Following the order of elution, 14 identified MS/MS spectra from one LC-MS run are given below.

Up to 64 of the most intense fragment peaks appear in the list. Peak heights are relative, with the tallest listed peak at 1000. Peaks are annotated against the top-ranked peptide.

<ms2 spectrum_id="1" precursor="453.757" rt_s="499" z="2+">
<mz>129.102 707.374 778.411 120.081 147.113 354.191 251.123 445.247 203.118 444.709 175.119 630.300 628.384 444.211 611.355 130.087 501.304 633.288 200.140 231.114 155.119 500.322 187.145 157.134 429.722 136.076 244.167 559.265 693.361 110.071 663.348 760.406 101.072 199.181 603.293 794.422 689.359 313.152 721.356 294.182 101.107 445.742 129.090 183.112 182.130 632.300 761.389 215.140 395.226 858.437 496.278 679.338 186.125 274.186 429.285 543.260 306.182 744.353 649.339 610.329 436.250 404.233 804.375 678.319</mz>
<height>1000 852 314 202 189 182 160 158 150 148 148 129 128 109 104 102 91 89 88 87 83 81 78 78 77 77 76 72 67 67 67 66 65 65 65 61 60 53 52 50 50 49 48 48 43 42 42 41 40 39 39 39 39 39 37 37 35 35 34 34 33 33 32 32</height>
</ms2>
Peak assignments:
101.107 a1
120.081 imm. F
129.102 y1-H2O
130.087 y1-NH3
147.113 y1
182.130 b2-H2O
183.112 b2-NH3
200.140 b2
294.182 y2
313.152 PNT internal
354.191 y6^2
395.226 y3
445.247 prec-NH3^2
496.278 y4
689.359 y6-H2O
707.374 y6
760.406 b7
761.389 y7-NH3
778.411 y7
Best match: KAPNTTFK (confident, 99%)

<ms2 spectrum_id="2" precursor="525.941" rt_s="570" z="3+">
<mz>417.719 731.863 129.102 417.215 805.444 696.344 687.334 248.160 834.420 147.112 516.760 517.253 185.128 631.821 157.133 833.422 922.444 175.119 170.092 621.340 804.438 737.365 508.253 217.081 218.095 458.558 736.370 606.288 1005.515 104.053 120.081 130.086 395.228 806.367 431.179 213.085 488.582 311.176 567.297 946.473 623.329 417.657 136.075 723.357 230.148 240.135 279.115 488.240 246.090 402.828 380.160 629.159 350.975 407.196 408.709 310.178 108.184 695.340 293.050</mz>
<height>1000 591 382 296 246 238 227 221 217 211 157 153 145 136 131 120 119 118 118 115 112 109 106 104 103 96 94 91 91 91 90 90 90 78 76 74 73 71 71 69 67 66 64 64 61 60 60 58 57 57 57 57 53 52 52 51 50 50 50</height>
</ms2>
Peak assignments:
104.053 imm. M
129.102 y1-H2O
130.086 y1-NH3
147.112 y1
157.133 a2
185.128 b2
407.196 y3
517.253 y4-H2O
567.297 y10^2
606.288 y5
631.821 y11^2
687.334 y12-H2O^2
696.344 y12^2
723.357 y13-NH3^2
731.863 y13^2
806.367 y7
1005.515 y9
Best match: LAEEKAKAEAQMEK (confident, 99%)

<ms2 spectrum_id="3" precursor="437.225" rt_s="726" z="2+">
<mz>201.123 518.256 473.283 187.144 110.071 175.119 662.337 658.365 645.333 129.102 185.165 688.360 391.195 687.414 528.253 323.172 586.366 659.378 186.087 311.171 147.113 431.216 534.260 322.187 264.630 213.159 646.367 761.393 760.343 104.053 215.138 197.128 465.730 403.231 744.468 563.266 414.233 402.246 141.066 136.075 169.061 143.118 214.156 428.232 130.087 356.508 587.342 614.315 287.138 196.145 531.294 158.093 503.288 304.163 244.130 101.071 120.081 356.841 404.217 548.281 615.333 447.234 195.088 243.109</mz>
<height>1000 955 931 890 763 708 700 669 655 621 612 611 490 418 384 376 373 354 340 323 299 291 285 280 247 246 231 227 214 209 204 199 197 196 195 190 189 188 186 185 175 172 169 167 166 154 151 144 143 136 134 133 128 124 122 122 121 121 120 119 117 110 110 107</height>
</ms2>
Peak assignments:
158.093 a2
169.061 b2-NH3
175.119 y1
186.087 b2
243.109 b3
287.138 y2-NH3
304.163 y2
403.231 y3
518.256 y4
614.315 y5-NH3
688.360 y6
Best match: ANGIDVER (confident, 99%)
Apparently also in the isolation window: ANTLAQVR (2+, m/z 436.75): y3 402.246, y4 473.283, y5 586.366, y6 687.414

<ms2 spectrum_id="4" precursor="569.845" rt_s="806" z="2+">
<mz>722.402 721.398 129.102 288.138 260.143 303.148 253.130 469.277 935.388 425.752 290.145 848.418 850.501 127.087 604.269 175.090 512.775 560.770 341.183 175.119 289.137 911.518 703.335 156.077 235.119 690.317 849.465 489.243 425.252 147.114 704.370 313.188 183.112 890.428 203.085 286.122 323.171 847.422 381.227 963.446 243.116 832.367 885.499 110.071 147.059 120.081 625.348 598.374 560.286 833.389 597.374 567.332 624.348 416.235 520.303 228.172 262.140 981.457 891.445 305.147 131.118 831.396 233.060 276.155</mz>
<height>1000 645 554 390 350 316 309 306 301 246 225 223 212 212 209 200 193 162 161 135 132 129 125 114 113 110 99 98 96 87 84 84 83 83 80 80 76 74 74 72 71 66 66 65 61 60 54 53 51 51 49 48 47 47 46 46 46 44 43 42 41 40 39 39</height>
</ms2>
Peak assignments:
110.071 imm. H
129.102 y1-H2O
147.114 y1
228.172 b2
520.303 y9^2
911.518 y8
Best match: VKAMALIHQK (probable, 90%)

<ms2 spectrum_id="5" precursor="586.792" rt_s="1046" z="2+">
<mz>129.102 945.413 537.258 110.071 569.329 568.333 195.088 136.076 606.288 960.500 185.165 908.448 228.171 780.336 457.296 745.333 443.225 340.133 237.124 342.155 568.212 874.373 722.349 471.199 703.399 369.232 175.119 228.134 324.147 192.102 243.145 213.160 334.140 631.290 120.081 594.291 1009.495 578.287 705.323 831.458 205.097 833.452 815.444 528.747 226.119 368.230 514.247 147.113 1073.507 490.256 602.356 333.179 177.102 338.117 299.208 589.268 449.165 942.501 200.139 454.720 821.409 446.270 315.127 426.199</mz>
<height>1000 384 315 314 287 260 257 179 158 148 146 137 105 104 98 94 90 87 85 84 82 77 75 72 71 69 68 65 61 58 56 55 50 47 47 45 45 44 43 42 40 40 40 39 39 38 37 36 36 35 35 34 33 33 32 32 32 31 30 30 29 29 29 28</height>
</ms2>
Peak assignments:
120.081 imm. F
136.076 imm. Y
228.171 b2
299.208 b3
315.127 AEN internal
340.133 y2
443.225 KAEN internal
528.747 y8-NH3^2
537.258 y8^2
631.290 y4
745.333 y5
815.444 b7-H2O
833.452 b7
874.373 y6
945.413 y7
1073.507 y8
Best match: VKAENKYC[+71.0371]F (probable, 90%)
Apparently also in the isolation window: YTSVQDFQGK (2+, m/z 586.78): y1 147.113, y5 594.291, y6 722.349, y7 821.409, y8 908.448, y9 1009.495

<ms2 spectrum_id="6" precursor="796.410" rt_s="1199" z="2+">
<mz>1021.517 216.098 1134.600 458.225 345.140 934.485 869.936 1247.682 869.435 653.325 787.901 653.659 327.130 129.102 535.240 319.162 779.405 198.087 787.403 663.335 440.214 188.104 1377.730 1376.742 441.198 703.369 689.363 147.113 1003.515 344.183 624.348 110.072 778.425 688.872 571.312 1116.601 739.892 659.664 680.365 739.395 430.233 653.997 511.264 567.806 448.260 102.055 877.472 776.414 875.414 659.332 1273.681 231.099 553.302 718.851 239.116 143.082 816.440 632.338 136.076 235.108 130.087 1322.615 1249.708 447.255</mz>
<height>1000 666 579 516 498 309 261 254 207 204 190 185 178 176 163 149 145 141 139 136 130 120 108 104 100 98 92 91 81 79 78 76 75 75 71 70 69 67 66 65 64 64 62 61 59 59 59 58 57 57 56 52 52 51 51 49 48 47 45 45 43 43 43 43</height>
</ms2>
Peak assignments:
102.055 imm. E
129.102 y1-H2O
130.087 y1-NH3
147.113 y1
188.104 a2
198.087 b2-H2O
216.098 b2
231.099 TE internal
319.162 y3
327.130 b3-H2O
344.183 TEL internal
345.140 b3
430.233 y8-H2O^2
440.214 b4-H2O
441.198 b4-NH3
458.225 b4
511.264 y10^2
535.240 y5
553.302 b5-H2O
567.806 y11^2
571.312 b5
624.348 y12^2
663.335 y6
680.365 y13-NH3^2
688.872 y13^2
739.395 y14^2
739.892 y14^2 13C
776.414 y7
787.403 prec-H2O^2
787.901 prec-NH3^2
877.472 y8
934.485 y9
1003.515 y10-H2O
1021.517 y10
1116.601 y11-H2O
1134.600 y11
1247.682 y12
1273.681 b12
1376.742 y13
Best match: NTELISGTLKTDGDK (probable, 90%)

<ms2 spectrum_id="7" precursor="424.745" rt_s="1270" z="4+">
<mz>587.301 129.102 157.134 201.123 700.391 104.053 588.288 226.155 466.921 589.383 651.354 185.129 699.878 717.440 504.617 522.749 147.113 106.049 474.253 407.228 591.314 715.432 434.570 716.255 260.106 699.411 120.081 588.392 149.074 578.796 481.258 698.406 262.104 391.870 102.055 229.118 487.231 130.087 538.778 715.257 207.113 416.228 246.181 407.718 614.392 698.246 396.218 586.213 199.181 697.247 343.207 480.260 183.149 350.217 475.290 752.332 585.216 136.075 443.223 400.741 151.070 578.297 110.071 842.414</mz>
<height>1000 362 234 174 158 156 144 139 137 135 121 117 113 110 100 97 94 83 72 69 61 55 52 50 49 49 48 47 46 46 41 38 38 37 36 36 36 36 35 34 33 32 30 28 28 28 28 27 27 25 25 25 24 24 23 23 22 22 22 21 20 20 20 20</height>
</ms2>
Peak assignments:
102.055 imm. E
136.075 imm. Y
157.134 a2
185.129 b2
201.123 VE-CO internal
226.155 PK internal
229.118 VE internal
343.207 y3
391.870 y10^3
434.570 y11^3
466.921 y12^3
474.253 y8^2
504.617 y13^3
538.778 y9^2
578.297 y10-H2O^2
578.796 y10-NH3^2
587.301 y10^2
651.354 y11^2
699.878 y12^2
Best match: ALLPKPEGYVERAPR (confident, 99%)

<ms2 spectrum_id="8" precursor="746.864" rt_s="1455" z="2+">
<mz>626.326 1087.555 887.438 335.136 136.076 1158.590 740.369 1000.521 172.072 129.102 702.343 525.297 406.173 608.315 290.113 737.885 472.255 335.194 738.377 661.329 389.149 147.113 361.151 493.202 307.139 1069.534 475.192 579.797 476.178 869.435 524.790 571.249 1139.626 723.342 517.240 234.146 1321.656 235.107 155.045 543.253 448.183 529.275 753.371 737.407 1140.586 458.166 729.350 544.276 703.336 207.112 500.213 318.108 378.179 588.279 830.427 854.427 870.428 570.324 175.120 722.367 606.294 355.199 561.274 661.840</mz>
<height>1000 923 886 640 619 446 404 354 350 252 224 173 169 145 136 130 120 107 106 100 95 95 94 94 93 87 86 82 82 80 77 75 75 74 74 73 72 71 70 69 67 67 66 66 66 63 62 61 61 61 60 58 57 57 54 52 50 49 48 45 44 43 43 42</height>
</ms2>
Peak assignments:
129.102 y1-H2O
136.076 imm. Y
147.113 y1
155.045 b2-NH3
172.072 b2
207.112 YA-CO internal
234.146 y2
235.107 YA internal
307.139 a3
318.108 b3-NH3
335.136 b3
335.194 y3
378.179 a4
389.149 b4-NH3
406.173 b4
472.255 y4
475.192 b5-H2O
476.178 b5-NH3
493.202 b5
529.275 y5
544.276 y10^2
579.797 y11^2
588.279 b6-H2O
606.294 b6
608.315 y6-H2O
626.326 y6
661.329 y12^2
722.367 y7-H2O
723.342 y7-NH3
740.369 y7
869.435 y8-H2O
887.438 y8
1000.521 y9
1069.534 y10-H2O
1087.555 y10
1140.586 y11-H2O
1158.590 y11
1321.656 y12
Best match: GNYASIFNPGHTSK (confident, 99%)

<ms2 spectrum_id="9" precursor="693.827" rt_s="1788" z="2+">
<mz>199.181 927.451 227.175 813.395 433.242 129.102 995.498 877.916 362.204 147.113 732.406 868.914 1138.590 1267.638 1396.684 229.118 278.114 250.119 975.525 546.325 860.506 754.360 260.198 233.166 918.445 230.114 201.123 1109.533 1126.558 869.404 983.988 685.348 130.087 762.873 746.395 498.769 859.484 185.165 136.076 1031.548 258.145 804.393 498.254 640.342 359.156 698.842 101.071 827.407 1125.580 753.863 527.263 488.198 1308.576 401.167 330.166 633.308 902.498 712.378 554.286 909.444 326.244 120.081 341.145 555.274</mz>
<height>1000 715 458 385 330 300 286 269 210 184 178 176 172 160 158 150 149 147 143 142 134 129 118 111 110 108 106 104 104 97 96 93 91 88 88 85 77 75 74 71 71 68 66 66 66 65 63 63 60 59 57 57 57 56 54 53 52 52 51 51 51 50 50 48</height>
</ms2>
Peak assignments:
120.081 imm. F
129.102 y1-H2O
130.087 y1-NH3
136.076 imm. Y
147.113 y1
250.119 a2
278.114 b2
498.254 y8^2
555.274 y9^2
712.378 y5
827.407 y6
995.498 y8
1109.533 y9
Best match: NYNPADFFDRK (probable, 90%)
Apparently also in the isolation window: IIVETQEEYDKWIASQK (3+, m/z 694.03): b2 227.175, b3 326.244, y3 362.204, y4 433.242, y5 546.325, y6 732.406, y7 860.506, y8 975.525, y9 1138.590, y10 1267.638, y11 1396.684

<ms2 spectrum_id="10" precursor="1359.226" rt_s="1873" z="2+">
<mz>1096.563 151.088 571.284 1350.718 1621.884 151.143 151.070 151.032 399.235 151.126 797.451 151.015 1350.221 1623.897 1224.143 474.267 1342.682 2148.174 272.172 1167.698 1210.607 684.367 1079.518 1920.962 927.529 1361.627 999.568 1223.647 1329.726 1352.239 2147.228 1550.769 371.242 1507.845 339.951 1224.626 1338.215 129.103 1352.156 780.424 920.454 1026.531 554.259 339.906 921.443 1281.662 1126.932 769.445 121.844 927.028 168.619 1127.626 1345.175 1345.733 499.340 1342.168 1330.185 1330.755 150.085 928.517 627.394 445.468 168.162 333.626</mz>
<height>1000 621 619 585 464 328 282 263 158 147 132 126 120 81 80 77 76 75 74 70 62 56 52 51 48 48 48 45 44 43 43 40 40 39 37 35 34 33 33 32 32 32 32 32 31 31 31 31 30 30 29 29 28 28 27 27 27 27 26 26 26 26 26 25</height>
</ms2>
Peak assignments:
272.172 y2
371.242 y3
399.235 b3
499.340 y4
554.259 b5-NH3
571.284 b5
627.394 y5
684.367 b6
780.424 b7-NH3
797.451 b7
1096.563 b10
1167.698 y9
1210.607 b11
1223.647 b21^2
1224.143 b21^2 13C
1224.626 y21^2
1350.221 prec-H2O^2
1350.718 prec-NH3^2
1507.845 y12
1621.884 y13
Best match: RIEGDIIPSDNPNEQIWIQKVPR (confident, 99%)

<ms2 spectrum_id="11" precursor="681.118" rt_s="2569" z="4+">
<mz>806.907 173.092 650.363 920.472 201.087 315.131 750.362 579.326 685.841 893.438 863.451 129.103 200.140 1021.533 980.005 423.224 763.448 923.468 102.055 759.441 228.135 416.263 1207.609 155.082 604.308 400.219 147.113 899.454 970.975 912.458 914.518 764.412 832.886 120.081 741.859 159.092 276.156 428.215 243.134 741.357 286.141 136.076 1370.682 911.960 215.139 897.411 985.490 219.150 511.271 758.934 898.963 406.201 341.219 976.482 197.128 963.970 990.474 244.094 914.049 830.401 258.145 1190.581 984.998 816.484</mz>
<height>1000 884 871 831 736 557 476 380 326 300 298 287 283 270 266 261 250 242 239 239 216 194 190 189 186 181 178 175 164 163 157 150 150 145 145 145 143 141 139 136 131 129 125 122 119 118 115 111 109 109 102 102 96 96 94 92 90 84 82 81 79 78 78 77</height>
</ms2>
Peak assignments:
102.055 imm. E
120.081 imm. F
136.076 imm. Y
416.263 y3
579.326 y4
650.363 y5
741.357 b7-NH3
763.448 y6
923.468 b16^2
980.005 b17^2
Best match: DNGKPFVEMKDREIVSLIAYLQR (probable, 90%)

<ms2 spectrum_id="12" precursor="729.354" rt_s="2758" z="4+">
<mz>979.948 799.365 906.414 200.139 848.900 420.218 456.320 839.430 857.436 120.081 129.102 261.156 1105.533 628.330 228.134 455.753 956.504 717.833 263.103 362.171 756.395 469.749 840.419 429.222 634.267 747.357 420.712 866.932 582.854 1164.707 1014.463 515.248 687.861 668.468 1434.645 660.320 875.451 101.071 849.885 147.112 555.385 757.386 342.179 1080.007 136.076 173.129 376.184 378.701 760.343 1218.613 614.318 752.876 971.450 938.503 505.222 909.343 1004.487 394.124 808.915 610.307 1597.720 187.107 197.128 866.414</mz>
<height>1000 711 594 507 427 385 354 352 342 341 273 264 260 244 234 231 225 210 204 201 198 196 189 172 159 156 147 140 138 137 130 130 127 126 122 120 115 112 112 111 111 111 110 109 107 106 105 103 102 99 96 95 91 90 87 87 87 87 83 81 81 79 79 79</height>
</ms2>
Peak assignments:
101.071 a2
120.081 b3-H2O^2
129.102 y1-H2O
136.076 imm. Y
147.112 y1
261.156 y2
263.103 FD internal
362.171 VFD internal
376.184 y3
378.701 b7^2
394.124 YDD internal
420.218 b8-H2O^2
420.712 b8-NH3^2
429.222 b8^2
469.749 b9-H2O^2
505.222 y4
515.248 b5
628.330 b6
634.267 y5
660.320 y11^2
717.833 y12^2
747.357 y6
756.395 b7
799.365 y13^2
839.430 b8-H2O
840.419 b8-NH3
848.900 y14^2
857.436 b8
875.451 y7
906.414 y15^2
938.503 b9-H2O
956.504 b9
979.948 y16^2
1004.487 y8
1080.007 y18^2
1105.533 y9
1218.613 b11
1434.645 y12
1597.720 y13
Best match: AGKEELQTVFDVYDDVTEKIEEDNK (confident, 99%)

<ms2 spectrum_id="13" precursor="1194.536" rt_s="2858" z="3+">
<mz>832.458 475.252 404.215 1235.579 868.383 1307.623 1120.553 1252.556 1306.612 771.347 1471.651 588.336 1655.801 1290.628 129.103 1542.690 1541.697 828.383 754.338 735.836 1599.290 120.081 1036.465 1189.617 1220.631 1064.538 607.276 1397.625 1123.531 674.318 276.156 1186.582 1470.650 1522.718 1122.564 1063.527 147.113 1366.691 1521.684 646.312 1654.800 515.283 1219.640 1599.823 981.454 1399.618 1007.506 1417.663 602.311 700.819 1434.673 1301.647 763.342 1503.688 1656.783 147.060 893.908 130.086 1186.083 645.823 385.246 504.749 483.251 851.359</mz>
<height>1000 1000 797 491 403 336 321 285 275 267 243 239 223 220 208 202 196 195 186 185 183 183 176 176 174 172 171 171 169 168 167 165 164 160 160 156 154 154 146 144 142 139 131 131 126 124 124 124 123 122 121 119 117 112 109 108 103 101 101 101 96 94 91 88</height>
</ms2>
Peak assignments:
120.081 imm. F
129.103 y1-H2O
130.086 y1-NH3
147.113 y1
276.156 y2
404.215 y4
475.252 y5
588.336 y6
607.276 b5
735.836 b13^2
754.338 b6
771.347 b14^2
832.458 y8
851.359 b7-NH3
868.383 b7
1036.465 b9
1063.527 y10
1064.538 y10 13C
1120.553 y11
1235.579 y12
1252.556 b11
1306.612 y13
1307.623 y13 13C
1399.618 b12
1417.663 y14-NH3
1434.673 y14
1470.650 b13
1471.651 b13 13C
1503.688 y15-H2O
1521.684 y15
1541.697 b14
1542.690 b14 13C
1654.800 b15
1655.801 b15 13C
Best match: KYDAEFNPASEFAAIMTC[+71.0371]SQADGGC[+71.0371]PFIAGAEK (probable, 90%)

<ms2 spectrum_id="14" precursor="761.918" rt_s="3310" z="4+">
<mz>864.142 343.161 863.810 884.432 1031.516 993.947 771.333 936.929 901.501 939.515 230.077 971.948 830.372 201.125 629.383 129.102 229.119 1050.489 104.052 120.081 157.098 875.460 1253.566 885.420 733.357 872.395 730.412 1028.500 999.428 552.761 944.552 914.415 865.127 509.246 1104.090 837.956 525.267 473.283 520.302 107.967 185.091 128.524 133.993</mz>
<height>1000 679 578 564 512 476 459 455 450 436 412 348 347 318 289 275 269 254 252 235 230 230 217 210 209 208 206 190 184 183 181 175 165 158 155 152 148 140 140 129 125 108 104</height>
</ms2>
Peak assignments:
120.081 imm. F
230.077 b2
343.161 b3
473.283 y4
730.412 y7
863.810 y25^3
864.142 y25^3 13C
875.460 y17^2
901.501 y26^3
944.552 y9
Best match: NDLIGNLVKTVQGAADFEKSTLTGVINAR (probable, 90%)

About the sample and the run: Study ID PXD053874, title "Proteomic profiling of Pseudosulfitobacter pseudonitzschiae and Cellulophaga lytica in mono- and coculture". Species in the dataset: Cellulophaga lytica and Pseudosulfitobacter pseudonitzschiae. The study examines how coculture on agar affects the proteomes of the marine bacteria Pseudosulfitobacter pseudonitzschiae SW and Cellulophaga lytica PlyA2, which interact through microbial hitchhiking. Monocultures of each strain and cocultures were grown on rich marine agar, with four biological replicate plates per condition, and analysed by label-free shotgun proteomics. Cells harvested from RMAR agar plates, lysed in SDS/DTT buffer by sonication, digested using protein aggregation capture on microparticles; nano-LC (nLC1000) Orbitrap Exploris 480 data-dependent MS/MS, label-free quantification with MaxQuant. The sample: material: cells from agar colonies; medium: RMAR agar (1.2% agar). Protein digestion was performed with trypsin. The instrument was Orbitrap Exploris 480, and the fragmentation method was HCD.